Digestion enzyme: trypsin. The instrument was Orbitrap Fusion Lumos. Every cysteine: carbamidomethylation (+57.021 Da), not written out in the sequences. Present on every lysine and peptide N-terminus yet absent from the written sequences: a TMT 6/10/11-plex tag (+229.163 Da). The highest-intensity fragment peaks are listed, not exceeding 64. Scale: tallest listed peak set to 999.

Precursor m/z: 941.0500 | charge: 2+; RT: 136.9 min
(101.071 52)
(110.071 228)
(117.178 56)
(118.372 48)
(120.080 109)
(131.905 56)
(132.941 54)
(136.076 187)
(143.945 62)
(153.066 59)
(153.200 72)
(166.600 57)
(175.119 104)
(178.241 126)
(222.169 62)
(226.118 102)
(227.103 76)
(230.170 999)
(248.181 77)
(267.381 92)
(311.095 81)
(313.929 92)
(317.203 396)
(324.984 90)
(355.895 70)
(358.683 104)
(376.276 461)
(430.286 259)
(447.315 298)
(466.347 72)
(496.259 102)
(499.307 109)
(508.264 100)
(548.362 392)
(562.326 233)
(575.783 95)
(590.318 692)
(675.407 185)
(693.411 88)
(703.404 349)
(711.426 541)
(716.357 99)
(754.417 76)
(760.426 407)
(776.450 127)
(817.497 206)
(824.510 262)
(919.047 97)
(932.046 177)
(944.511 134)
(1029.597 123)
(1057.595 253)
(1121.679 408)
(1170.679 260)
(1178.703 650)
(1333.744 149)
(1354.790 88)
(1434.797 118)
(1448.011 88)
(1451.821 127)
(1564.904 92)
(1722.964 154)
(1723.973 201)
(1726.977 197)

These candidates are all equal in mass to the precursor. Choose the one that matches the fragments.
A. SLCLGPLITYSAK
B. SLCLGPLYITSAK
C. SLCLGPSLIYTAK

SLCLGPSLIYTAK, candidate C. For the b and y ions, the match counts are 12 for A, 12 for B and 19 for C.

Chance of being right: 99%
Explained peaks: 230.170 (whole tag) | 590.318 (b(3)) | 1178.703 (y(9)) | 711.426 (y(4)) | 376.276 (y(1)) | 1121.679 (y(8)) | 760.426 (b(5)) | 317.203 (b(1)) | 548.362 (y(3)) | 703.404 (b(4)) | 447.315 (y(2)) | 824.510 (y(5)) | 1170.679 (b(9)) | 430.286 (b(2)) | 1057.595 (b(8)) | 562.326 (a(3)) | 136.076 (imm(Y)) | 675.407 (a(4)) | 932.046 (precursor-H2O 2+) | 1333.744 (b(10)) | 944.511 (b(7)) | 1451.821 (y(11)) | 1029.597 (a(8)) | 1434.797 (b(11)) | 1564.904 (y(12)) | 693.411 (y(4)-H2O)